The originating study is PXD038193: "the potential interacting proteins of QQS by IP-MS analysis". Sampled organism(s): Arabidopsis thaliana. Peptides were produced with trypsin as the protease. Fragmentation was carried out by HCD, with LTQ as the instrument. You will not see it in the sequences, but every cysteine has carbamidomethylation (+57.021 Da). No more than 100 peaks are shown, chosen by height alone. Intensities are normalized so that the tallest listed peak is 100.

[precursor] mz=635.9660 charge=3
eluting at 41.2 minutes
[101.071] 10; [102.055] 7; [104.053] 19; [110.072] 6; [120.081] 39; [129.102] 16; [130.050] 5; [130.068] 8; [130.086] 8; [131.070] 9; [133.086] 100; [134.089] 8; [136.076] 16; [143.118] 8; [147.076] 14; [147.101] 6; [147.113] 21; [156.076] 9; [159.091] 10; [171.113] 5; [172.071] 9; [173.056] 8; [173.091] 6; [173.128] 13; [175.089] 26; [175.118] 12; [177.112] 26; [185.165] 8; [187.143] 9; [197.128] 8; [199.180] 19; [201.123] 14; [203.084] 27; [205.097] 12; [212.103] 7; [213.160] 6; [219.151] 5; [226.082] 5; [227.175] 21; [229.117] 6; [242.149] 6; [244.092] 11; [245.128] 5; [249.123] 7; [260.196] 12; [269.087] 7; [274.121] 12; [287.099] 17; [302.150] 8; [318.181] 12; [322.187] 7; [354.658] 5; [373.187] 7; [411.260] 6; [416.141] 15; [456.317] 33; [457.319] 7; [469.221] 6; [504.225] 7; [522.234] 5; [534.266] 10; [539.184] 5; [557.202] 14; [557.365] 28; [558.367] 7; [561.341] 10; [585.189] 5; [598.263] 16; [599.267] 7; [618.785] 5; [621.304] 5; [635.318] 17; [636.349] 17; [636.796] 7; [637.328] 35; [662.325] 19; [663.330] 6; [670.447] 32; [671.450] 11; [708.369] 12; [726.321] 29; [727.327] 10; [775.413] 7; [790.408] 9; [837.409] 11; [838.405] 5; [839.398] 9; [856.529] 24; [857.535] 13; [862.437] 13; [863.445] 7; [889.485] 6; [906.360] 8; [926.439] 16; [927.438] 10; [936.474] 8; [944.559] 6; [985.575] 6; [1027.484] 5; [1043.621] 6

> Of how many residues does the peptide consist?
Peptide length = 17 residues.

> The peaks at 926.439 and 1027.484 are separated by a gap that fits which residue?
Observed 101.045, residue mass 101.048, matched to threonine (T).

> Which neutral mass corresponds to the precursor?
Mass (neutral) 1904.876 Da, computed as (m/z − 1.00728) × 3.

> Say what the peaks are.
mz,ion
175.118,y1 +R
322.187,y2 +F
469.221,y3 +M(ox)
598.263,y4 +E
726.321,y5 +Q
839.398,y6 +I
926.439,y7 +S
1027.484,y8 +T
203.084,b2 +MA
274.121,b3 +A
522.234,b5 +TF
621.304,b6 +V
534.266,y4-64
662.325,y5-64
354.658,y5-18^2+
862.437,y7-64
504.225,b5-18
175.089,a2
101.071,imm. Q
102.055,imm. E
104.053,imm. M
120.081,imm. F
599.267,y4 isotope
663.330,y5-64 isotope
727.327,y5 isotope
863.445,y7-64 isotope
927.438,y7 isotope

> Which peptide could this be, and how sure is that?
MAATFVGNSTSIQEM(ox)FR (0.99)
Likely co-fragmented peptide: DGNEWITPVIK, 2+, precursor 636.34. Ions: y1 147.113, b2 173.056, y2 260.196, b3 287.099, b4 416.141, y4 456.317, y5 557.365, y6 670.447, y7 856.529